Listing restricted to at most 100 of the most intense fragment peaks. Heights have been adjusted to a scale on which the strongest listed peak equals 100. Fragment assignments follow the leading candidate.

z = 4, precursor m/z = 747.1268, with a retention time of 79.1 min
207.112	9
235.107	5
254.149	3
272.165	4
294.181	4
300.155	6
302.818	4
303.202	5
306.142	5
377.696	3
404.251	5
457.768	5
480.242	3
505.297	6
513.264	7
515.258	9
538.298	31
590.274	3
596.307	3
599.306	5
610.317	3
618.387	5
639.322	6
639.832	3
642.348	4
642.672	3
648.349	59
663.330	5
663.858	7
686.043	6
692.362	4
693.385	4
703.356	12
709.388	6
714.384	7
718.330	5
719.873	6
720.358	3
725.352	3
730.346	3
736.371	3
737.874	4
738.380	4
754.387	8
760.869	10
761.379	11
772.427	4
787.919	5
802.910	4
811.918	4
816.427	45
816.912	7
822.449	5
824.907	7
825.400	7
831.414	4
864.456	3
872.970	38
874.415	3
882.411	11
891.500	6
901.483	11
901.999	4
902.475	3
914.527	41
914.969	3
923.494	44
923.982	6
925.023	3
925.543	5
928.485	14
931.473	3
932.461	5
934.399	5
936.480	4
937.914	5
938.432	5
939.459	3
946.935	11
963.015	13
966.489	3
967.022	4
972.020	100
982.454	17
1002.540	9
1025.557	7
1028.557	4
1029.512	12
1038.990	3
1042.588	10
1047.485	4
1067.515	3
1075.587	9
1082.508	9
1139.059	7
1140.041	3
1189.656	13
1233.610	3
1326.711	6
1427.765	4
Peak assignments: 513.26 is b5 | 538.30 is y8^2 | 610.32 is b6 | 639.32 is y10^2 | 692.36 is b7-NH3 | 703.36 is y11^2 | 709.39 is b7 | 760.87 is y12^2 | 824.91 is y13^2 | 882.41 is y14^2 | 891.50 is b9-H2O | 946.94 is y15^2 | 982.45 is y16^2 | 1038.99 is y17^2 | 1075.59 is y8 | 1082.51 is y18^2 | 1139.06 is y19^2
Leading candidate: LGIDNPVLSLAEDQDQSDPWNLHRPR (confidence 99%)
Calculated monoisotopic mass: 2984.4740 Da
Precursor mass error: +1.4 ppm
Explained intensity: 18%
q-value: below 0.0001
Protein: Na(+)/H(+) exchange regulatory cofactor NHE-RF4 (Nherf4, Q99MJ6)
Precursor neutral mass: 2984.478 Da

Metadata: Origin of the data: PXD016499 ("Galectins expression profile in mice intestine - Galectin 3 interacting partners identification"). Species sampled: Mus musculus. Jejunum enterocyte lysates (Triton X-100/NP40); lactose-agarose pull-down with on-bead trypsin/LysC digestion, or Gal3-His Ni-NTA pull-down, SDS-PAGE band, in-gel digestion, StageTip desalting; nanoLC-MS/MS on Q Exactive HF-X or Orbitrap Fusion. Experimental condition: strain: C57BL/6; material: jejunum enterocytes. Protease used: trypsin. Fragmentation technique: HCD.